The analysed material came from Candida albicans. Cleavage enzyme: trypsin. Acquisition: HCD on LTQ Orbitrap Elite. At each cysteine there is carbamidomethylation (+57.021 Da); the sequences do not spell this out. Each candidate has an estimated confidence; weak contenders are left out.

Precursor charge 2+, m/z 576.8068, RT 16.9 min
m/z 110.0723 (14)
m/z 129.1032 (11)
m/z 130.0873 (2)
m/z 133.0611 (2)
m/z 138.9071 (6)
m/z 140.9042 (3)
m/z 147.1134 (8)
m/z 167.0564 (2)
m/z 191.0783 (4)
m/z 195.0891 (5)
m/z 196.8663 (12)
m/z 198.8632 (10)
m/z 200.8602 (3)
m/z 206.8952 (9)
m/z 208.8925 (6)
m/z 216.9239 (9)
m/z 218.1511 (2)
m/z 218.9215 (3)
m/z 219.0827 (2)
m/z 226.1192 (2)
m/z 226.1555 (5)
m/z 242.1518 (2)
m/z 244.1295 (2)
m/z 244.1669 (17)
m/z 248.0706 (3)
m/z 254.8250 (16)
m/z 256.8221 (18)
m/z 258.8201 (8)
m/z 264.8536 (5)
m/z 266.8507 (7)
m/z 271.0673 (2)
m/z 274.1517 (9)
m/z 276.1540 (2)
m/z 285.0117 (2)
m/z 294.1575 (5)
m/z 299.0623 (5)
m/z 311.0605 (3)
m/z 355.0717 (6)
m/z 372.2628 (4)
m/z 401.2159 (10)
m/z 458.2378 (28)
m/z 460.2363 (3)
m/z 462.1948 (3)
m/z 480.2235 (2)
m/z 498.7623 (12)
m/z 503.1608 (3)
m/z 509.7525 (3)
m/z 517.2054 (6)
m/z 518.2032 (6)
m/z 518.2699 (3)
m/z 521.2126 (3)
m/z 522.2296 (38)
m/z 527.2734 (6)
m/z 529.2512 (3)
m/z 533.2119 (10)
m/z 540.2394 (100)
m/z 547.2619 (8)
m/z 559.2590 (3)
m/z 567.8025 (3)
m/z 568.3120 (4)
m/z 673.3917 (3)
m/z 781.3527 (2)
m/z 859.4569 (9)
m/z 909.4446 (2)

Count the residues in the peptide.
Residue count: 11.

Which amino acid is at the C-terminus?
K, that is, lysine.

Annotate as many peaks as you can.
{"y1 +K": 147.1134, "y2 +P": 244.1669, "y3 +K": 372.2628, "y6 +SVD": 673.3917, "y8 +GE": 859.4569, "y9++ +H": 498.7623, "y10++ +G": 527.2734, "b3 +VGH": 294.1575, "b5 +GE": 480.2235, "b8 +SVD": 781.3527, "b9 +K": 909.4446, "y1-NH3": 130.0873, "y2-H2O": 226.1555, "y10-H2O++": 518.2699, "a2": 129.1032, "prec-H2O++": 567.8025, "imm. H": 110.0723}

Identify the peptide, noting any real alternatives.
VGHGESVDKPK
Chance of being right: 99%